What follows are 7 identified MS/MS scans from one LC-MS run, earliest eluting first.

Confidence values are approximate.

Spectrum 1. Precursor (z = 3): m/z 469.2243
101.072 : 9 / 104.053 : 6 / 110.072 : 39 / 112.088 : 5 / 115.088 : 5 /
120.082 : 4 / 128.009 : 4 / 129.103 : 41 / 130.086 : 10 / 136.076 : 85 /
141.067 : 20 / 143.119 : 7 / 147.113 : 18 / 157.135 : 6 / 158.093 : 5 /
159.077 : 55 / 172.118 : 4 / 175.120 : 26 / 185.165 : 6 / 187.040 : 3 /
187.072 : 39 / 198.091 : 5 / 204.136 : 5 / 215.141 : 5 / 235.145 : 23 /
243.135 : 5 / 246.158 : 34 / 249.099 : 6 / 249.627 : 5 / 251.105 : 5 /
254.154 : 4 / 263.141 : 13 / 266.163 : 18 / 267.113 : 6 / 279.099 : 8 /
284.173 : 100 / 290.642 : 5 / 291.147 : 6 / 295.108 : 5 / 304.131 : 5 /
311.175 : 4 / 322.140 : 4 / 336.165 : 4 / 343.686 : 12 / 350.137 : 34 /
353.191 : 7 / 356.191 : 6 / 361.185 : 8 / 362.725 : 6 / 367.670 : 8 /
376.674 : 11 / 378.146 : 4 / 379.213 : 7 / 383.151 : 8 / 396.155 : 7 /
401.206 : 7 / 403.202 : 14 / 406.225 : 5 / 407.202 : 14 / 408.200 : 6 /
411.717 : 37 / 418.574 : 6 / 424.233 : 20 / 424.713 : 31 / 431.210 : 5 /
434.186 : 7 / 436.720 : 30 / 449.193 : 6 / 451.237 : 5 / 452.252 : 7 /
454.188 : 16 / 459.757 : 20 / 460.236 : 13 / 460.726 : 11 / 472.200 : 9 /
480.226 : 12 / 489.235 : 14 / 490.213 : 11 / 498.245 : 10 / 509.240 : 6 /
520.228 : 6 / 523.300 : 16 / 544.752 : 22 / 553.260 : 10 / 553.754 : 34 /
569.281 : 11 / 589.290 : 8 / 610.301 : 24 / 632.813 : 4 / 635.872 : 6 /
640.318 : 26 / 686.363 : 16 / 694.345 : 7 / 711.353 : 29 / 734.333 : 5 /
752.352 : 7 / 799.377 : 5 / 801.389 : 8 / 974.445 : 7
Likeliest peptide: DAIEEHAAAHDAR (very high, 99%)
Matched peaks: {"110.072": "Imm-H", "112.088": "Imm-R-NH3", "158.093": "y1-NH3", "159.077": "a2", "175.120": "y1", "187.072": "b2", "246.158": "y2", "249.627": "y4^2", "361.185": "y3", "378.146": "internal EEH-H2O", "396.155": "internal EEH", "407.202": "y11^3", "424.713": "y8^2", "489.235": "y9^2", "498.245": "y4", "509.240": "internal IEEH", "544.752": "y10-H2O^2", "553.754": "y10^2", "569.281": "y5", "610.301": "y11^2", "640.318": "y6", "711.353": "y7"}

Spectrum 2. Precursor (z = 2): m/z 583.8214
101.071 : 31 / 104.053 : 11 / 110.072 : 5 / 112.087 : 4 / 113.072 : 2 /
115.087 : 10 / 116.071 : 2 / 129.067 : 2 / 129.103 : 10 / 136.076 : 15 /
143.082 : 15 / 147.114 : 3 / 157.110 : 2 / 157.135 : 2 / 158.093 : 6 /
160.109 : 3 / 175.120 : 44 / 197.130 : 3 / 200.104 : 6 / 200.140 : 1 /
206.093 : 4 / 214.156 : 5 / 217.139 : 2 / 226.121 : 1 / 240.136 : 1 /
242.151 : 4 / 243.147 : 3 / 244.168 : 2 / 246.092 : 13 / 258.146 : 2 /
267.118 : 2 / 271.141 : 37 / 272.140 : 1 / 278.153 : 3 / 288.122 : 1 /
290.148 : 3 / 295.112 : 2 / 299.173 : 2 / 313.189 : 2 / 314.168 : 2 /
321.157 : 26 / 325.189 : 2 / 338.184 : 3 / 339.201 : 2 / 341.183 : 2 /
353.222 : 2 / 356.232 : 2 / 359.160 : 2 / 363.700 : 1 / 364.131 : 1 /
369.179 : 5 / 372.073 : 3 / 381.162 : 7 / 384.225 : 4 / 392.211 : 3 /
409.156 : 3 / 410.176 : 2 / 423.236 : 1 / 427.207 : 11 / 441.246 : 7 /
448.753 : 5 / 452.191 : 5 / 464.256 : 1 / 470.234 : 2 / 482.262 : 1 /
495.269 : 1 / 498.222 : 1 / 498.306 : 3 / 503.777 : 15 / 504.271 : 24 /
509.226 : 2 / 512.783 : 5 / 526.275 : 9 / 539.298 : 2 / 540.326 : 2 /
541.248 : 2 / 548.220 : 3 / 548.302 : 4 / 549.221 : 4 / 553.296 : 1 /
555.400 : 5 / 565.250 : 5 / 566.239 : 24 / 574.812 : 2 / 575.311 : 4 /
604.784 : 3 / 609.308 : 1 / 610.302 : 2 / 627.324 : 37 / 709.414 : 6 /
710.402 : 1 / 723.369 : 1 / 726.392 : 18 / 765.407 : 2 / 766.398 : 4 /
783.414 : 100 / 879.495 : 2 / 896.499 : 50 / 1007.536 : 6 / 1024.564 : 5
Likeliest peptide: AAQLGVTVHDR (very high, 99%)
Matched peaks: {"101.071": "Imm-Q", "110.072": "Imm-H", "112.087": "Imm-R-NH3", "115.087": "a2", "143.082": "b2", "157.110": "y1-H2O", "158.093": "y1-NH3", "175.120": "y1", "200.104": "internal AQ", "214.156": "internal QL-CO", "240.136": "internal GVT-H2O", "242.151": "internal QL", "243.147": "a3", "258.146": "internal GVT", "271.141": "b3", "272.140": "y2-H2O", "290.148": "y2", "299.173": "internal QLG", "313.189": "internal AQL", "314.168": "y5^2", "338.184": "internal TVH", "356.232": "a4", "363.700": "y6^2", "384.225": "b4", "392.211": "y7^2", "410.176": "y3-NH3", "423.236": "b5-H2O", "427.207": "y3", "441.246": "b5", "448.753": "y8^2", "503.777": "y9-H2O^2", "504.271": "y9-NH3^2", "512.783": "y9^2", "526.275": "y4", "539.298": "y10-H2O^2", "548.302": "y10^2", "574.812": "parent-H2O^2", "575.311": "parent-NH3^2", "609.308": "y5-H2O", "610.302": "y5-NH3", "627.324": "y5", "726.392": "y6", "765.407": "y7-H2O", "783.414": "y7", "896.499": "y8", "1007.536": "y9-NH3", "1024.564": "y9"}

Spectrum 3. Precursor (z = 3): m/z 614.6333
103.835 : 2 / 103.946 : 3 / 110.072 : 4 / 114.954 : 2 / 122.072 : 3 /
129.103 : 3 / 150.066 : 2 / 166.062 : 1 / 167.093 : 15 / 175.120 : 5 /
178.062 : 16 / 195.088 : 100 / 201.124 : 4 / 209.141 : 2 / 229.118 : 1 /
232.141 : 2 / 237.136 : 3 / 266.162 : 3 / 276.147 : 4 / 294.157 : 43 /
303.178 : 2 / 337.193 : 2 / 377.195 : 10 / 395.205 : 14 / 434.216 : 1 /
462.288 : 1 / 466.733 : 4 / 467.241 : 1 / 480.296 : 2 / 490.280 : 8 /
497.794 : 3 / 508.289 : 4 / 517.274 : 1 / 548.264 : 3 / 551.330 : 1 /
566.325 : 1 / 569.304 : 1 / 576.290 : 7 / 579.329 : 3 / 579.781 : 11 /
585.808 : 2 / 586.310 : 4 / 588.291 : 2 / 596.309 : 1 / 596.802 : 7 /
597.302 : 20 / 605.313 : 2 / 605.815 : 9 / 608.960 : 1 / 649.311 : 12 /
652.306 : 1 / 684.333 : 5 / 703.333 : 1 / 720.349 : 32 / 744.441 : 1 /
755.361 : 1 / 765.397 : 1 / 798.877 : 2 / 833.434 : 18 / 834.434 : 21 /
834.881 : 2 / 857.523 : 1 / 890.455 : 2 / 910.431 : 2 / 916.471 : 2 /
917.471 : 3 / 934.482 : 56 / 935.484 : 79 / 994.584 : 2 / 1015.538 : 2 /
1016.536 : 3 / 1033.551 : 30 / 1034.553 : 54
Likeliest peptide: DISPRDPESGDRIGGDR (high, 90%)
Matched peaks: {"175.120": "y1", "201.124": "a2", "229.118": "b2", "337.193": "y6^2", "466.733": "y9^2", "517.274": "y5", "569.304": "b5", "576.290": "y16^3", "579.781": "y11^2", "608.960": "parent-NH3^3", "684.333": "b6", "755.361": "y14-NH3^2", "798.877": "y15-NH3^2", "910.431": "b8"}

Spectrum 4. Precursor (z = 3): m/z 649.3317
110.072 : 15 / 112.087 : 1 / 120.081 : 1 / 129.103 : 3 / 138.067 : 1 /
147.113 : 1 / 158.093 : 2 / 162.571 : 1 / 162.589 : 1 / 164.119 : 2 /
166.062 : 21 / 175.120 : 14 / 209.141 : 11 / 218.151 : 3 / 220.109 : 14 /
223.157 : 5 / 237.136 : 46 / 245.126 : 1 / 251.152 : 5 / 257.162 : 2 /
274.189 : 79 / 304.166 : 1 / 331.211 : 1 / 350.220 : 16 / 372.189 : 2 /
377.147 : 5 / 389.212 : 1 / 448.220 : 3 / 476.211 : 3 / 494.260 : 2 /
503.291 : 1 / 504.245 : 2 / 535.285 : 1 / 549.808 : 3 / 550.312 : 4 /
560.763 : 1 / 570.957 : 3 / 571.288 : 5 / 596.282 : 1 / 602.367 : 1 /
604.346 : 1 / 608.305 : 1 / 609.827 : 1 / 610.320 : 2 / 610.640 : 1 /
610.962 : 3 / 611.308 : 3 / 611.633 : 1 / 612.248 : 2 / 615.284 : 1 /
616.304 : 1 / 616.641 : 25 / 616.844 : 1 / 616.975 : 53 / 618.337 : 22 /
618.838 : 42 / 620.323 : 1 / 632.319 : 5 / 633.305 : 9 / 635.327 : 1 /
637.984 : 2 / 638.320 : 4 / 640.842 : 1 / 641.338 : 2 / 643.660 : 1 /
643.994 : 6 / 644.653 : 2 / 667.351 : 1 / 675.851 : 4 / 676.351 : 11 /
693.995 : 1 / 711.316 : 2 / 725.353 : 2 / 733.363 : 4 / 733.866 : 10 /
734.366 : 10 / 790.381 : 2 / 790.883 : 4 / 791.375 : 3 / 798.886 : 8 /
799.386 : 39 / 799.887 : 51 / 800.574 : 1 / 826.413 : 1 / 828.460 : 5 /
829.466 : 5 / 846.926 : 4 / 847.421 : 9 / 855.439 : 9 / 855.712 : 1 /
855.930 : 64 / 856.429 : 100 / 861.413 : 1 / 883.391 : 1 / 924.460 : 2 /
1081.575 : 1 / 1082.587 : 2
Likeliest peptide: VHLMDDHGGRPEVVAASR (very high, 99%)
Matched peaks: {"110.072": "Imm-H", "112.087": "Imm-R-NH3", "158.093": "y1-NH3", "175.120": "y1", "209.141": "a2", "237.136": "b2", "245.126": "y2-NH3", "350.220": "b3", "503.291": "y5", "549.808": "y11^2", "550.312": "y11^2 iso1", "596.282": "b5", "602.367": "y6", "609.827": "y12-NH3^2", "616.304": "y17^3", "618.337": "y12^2", "643.660": "parent-NH3^3", "675.851": "y13^2", "711.316": "b6", "733.363": "y14^2", "798.886": "y15^2", "828.460": "y8", "829.466": "y8 iso1", "1081.575": "y11-NH3", "1082.587": "y11-NH3 iso1"}

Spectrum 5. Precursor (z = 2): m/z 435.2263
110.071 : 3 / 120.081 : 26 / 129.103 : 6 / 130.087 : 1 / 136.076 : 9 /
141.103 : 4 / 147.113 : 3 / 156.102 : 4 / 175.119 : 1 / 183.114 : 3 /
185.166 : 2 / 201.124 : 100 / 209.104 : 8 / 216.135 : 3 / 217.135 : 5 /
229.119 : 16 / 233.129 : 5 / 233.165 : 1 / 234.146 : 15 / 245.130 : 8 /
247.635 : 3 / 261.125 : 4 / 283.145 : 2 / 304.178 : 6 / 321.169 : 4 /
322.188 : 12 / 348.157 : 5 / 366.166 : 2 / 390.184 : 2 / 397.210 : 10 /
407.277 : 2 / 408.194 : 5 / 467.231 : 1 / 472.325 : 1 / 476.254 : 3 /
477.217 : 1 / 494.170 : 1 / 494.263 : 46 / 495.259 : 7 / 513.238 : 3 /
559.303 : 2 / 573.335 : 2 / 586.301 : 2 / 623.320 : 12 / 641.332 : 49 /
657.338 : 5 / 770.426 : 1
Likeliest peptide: DIFPYSK (very high, 99%)
Matched peaks: {"120.081": "Imm-F", "129.103": "y1-H2O", "130.087": "y1-NH3", "136.076": "Imm-Y", "147.113": "y1", "201.124": "a2", "216.135": "y2-H2O", "217.135": "internal FP-CO", "229.119": "b2", "233.129": "internal PY-CO", "234.146": "y2", "245.130": "internal FP", "247.635": "y4^2", "261.125": "internal PY", "321.169": "y5^2", "348.157": "internal PYS", "397.210": "y3", "408.194": "internal FPY", "476.254": "y4-H2O", "494.263": "y4", "623.320": "y5-H2O", "641.332": "y5"}

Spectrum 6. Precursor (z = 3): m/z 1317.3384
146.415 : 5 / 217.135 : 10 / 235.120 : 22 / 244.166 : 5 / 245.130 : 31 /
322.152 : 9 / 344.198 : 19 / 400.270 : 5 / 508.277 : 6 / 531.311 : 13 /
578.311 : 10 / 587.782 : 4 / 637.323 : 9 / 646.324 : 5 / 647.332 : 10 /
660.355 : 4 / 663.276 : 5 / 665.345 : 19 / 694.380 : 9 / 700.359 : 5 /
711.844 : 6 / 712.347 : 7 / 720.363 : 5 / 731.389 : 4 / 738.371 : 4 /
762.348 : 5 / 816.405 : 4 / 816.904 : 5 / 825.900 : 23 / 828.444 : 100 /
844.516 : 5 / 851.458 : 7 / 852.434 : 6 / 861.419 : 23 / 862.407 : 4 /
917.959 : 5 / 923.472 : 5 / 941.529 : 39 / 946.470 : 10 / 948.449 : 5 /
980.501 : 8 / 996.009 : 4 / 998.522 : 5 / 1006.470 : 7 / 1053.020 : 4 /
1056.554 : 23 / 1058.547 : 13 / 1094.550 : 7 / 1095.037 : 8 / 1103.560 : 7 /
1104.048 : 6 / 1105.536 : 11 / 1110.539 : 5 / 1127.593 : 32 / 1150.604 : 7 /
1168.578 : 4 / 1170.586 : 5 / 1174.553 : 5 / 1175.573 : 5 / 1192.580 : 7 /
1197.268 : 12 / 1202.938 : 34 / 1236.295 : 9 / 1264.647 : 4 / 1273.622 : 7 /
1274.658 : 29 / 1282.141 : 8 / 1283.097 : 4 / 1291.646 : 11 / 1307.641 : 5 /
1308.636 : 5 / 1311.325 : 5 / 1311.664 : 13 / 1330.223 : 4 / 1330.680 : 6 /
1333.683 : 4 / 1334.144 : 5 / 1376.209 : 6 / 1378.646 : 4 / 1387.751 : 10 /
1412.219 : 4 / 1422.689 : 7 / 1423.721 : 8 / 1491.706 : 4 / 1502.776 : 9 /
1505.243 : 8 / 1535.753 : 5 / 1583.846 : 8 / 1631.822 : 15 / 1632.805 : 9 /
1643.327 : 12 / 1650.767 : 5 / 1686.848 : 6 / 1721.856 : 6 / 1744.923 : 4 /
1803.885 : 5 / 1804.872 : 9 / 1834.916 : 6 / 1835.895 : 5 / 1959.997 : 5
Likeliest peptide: PFVPHSPEDVSVMLDAIGVNTIEDLFADIPAEMRPK (very high, 99%)
Matched peaks: {"217.135": "a2", "235.120": "internal PH", "244.166": "y2", "245.130": "b2", "322.152": "internal PHS", "344.198": "b3", "400.270": "y3", "531.311": "y4", "578.311": "b5", "587.782": "b11-H2O^2", "637.323": "b12-H2O^2", "646.324": "b12^2", "647.332": "b6-H2O", "660.355": "y5", "663.276": "internal PHSPED", "665.345": "b6", "694.380": "y12^2", "711.844": "b13^2", "712.347": "b13^2 iso1", "731.389": "y6", "816.405": "y14^2", "816.904": "b15-H2O^2", "825.900": "b15^2", "828.444": "y7", "861.419": "b16^2", "917.959": "b17^2", "923.472": "y16^2", "941.529": "y8", "946.470": "b18^2", "980.501": "y17^2", "996.009": "b19^2", "1006.470": "b9", "1053.020": "b20^2", "1056.554": "y9", "1058.547": "y19^2", "1094.550": "b21-H2O^2", "1095.037": "b21-NH3^2", "1103.560": "b21^2", "1105.536": "b10", "1127.593": "y10", "1150.604": "y21^2", "1174.553": "b11-H2O", "1192.580": "b11", "1202.938": "y33^3", "1273.622": "b12-H2O", "1274.658": "y11", "1282.141": "b24^2", "1291.646": "b12", "1311.325": "parent-H2O^3", "1311.664": "parent-NH3^3", "1387.751": "y12", "1412.219": "b26^2", "1422.689": "b13", "1502.776": "y13", "1505.243": "b28^2", "1535.753": "b14", "1631.822": "y14", "1643.327": "y30^2", "1686.848": "y31^2", "1744.923": "y15", "1803.885": "y33^2", "1834.916": "b17", "1959.997": "y17"}

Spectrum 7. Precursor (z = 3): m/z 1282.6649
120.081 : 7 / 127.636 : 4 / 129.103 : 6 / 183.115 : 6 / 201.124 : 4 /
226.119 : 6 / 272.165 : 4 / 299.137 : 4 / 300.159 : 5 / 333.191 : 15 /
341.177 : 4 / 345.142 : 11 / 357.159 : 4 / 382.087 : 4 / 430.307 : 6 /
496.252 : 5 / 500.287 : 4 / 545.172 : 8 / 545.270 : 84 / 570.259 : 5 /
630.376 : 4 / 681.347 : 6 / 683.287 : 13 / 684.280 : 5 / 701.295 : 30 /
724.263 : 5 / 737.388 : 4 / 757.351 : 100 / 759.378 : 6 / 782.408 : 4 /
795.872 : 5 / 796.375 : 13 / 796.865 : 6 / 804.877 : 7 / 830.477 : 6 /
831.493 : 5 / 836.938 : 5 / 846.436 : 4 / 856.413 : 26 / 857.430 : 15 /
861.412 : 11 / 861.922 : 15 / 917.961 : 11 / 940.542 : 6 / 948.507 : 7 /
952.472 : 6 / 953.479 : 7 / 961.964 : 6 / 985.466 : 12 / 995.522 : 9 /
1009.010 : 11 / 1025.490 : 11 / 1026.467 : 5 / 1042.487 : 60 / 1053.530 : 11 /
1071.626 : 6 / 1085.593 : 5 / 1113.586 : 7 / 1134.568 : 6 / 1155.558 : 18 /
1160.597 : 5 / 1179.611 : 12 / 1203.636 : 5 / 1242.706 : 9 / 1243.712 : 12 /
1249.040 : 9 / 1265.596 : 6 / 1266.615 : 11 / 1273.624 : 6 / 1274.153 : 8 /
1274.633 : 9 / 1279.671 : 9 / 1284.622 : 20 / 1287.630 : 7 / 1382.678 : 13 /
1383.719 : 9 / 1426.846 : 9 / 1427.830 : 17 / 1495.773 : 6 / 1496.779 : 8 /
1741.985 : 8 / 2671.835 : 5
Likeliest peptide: GDATPQMPQVTFSTFILSLASSALVQLGEVPDPDTGR (high, 90%)
Matched peaks: {"120.081": "Imm-F", "183.115": "internal VT-H2O", "201.124": "internal VT", "226.119": "internal PQ", "300.159": "internal LGE", "333.191": "y3", "345.142": "b4", "357.159": "internal PQM", "545.270": "y5", "570.259": "b6", "683.287": "b7-H2O", "701.295": "b7", "757.351": "y7", "856.413": "y8", "861.922": "y17-H2O^2", "985.466": "y9", "1025.490": "b10", "1042.487": "y10", "1155.558": "y11", "1265.596": "y12-H2O", "1266.615": "y12-NH3", "1382.678": "y13", "1495.773": "y14", "1496.779": "y14 iso1"}

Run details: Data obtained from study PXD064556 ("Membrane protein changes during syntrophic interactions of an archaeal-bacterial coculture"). Species in the dataset: Nitratidesulfovibrio vulgaris str. Hildenborough and Methanococcus maripaludis S2. Sample conditions: material: whole cells; medium: CCMA medium, anaerobic, 37 °C; time: stationary phase. Enzyme: trypsin. Peptides were fragmented with HCD and the spectra were recorded on Orbitrap Exploris 480.